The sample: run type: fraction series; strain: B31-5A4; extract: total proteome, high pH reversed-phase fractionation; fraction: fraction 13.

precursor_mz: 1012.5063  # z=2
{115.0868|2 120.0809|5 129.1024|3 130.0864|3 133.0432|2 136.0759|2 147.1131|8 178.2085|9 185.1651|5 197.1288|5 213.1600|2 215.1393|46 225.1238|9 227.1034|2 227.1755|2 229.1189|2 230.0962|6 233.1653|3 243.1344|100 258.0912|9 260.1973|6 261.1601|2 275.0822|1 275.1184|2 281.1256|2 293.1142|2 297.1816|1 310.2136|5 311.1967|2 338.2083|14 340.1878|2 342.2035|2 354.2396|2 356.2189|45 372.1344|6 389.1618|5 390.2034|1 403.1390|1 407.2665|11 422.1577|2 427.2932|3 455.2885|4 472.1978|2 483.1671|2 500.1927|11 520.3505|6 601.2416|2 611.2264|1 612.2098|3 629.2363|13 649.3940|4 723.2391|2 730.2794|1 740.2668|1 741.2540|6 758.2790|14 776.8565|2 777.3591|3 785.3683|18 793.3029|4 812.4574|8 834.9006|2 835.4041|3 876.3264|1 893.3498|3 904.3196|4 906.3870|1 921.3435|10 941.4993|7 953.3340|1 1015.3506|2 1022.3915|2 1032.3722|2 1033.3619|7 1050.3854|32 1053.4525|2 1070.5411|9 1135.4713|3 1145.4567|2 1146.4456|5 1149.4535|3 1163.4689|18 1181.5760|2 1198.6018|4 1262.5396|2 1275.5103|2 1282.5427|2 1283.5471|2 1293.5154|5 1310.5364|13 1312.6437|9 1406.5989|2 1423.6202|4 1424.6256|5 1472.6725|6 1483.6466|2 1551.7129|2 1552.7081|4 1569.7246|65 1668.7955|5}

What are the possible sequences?
EIIVPC(+57.02)NQEEYEIFIK
Match probability: 99%

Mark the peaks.
- imm. F, 120.0809
- y1-H2O, 129.1024
- y1-NH3, 130.0864
- imm. C(cam), 133.0432
- imm. Y, 136.0759
- y1, 147.1131
- IV-CO internal, 185.1651
- VP internal, 197.1288
- IV internal, 213.1600
- a2, 215.1393
- b2-H2O, 225.1238
- II internal, 227.1755
- PC(+57.02)-CO internal, 230.0962
- IF-CO internal, 233.1653
- b2, 243.1344
- PC(+57.02) internal, 258.0912
- y2, 260.1973
- IF internal, 261.1601
- C(+57.02)N internal, 275.0822
- EY internal, 293.1142
- IVP internal, 310.2136
- b3-H2O, 338.2083
- b3, 356.2189
- PC(+57.02)N internal, 372.1344
- EIF internal, 390.2034
- C(+57.02)NQ internal, 403.1390
- y3, 407.2665
- EEY internal, 422.1577
- a4, 427.2932
- b4, 455.2885
- PC(+57.02)NQ internal, 500.1927
- y4, 520.3505
- PC(+57.02)NQE internal, 629.2363
- y5, 649.3940
- PC(+57.02)NQEE internal, 758.2790
- y12-NH3^2+, 776.8565
- y12-NH3^2+ iso1, 777.3591
- y12^2+, 785.3683
- y6, 812.4574
- y13^2+, 834.9006
- y7, 941.4993
- y8, 1070.5411
- y9-NH3, 1181.5760
- y9, 1198.6018
- y10, 1312.6437
- y11, 1472.6725
- y12-H2O, 1551.7129
- y12-NH3, 1552.7081
- y12, 1569.7246
- y13, 1668.7955